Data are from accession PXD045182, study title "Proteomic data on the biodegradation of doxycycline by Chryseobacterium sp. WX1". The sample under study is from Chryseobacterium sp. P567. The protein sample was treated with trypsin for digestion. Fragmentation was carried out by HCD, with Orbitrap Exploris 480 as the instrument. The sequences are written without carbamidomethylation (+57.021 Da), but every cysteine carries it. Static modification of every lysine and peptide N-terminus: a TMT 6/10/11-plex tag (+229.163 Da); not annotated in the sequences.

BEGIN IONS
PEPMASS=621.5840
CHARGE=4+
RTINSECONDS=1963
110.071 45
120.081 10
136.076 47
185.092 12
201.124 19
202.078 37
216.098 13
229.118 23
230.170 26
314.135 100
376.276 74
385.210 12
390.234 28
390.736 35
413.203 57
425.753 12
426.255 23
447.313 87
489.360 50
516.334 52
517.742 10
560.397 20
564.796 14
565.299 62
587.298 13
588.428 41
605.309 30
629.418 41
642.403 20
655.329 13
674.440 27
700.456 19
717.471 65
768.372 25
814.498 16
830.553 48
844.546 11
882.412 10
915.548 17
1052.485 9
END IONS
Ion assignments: 376.276 (y1); 447.313 (y2); 560.397 (y3); 674.440 (y4); 844.546 (y6); 605.309 (b4); 768.372 (b5); 882.412 (b6); 587.298 (b4-H2O); 1052.485 (b8-H2O); 136.076 (imm(Y)); 230.170 (intact tag)
Call: SNSSYNTSVLDNQGLNIAK, 0.60 or SNSSYNTSVLDNQGLNLAK, 0.30
Observed mass: 2482.307 Da